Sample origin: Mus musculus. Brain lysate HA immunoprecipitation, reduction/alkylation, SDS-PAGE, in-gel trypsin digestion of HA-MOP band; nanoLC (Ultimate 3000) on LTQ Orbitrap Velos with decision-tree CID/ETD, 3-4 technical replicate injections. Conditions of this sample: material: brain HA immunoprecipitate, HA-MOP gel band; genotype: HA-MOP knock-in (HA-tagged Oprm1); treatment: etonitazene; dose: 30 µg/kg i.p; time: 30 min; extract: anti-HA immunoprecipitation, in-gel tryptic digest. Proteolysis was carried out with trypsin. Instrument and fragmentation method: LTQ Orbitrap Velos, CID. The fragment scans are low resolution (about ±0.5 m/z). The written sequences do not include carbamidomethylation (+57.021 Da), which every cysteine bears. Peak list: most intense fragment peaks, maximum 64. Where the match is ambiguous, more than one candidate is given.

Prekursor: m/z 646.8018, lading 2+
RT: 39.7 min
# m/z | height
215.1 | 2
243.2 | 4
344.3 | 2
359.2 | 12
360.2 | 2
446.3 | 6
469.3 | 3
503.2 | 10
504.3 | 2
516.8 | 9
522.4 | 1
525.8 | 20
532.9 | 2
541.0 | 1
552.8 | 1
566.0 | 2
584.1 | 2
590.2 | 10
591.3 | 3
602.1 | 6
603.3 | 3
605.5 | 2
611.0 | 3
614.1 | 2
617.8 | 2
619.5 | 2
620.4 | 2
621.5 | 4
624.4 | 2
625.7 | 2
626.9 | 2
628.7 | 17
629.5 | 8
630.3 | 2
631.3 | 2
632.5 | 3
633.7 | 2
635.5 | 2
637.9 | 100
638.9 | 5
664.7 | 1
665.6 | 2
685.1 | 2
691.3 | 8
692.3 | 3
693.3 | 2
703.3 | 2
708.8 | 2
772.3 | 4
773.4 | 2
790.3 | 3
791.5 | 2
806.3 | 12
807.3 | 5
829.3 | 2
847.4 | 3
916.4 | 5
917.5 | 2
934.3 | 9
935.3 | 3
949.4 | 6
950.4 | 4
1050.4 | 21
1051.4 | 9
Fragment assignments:
- 243.2: b2
- 359.2: y3
- 360.2: y3 M+1
- 446.3: y4
- 469.3: b4-H2O
- 503.2: y5
- 504.3: y5 M+1
- 516.8: y10-H2O 2+
- 525.8: y10 2+
- 590.2: y6
- 591.3: y6 M+1
- 602.1: b5
- 637.9: prec-H2O 2+
- 691.3: y7
- 692.3: y7 M+1
- 703.3: b6
- 772.3: b7-H2O
- 773.4: b7-H2O M+1
- 790.3: b7
- 791.5: b7 M+1
- 806.3: y8
- 807.3: y8 M+1
- 829.3: b8-H2O
- 847.4: b8
- 916.4: b9-H2O
- 917.5: b9-H2O M+1
- 934.3: b9
- 935.3: b9 M+1
- 949.4: y9
- 950.4: y9 M+1
- 1050.4: y10
- 1051.4: y10 M+1
Top candidate: LETE(me)DTSGSPSR
Probability: 0.90
Chemical formula: C51H85N15O24
Precursor error: -0.1 ppm
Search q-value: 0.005
From protein: Lamin-B2 (Lmnb2, P21619)
Taxon: Mus musculus
Observed mass: 1291.589 Da
Residues the ladder does not order: L1-E2, P10-R12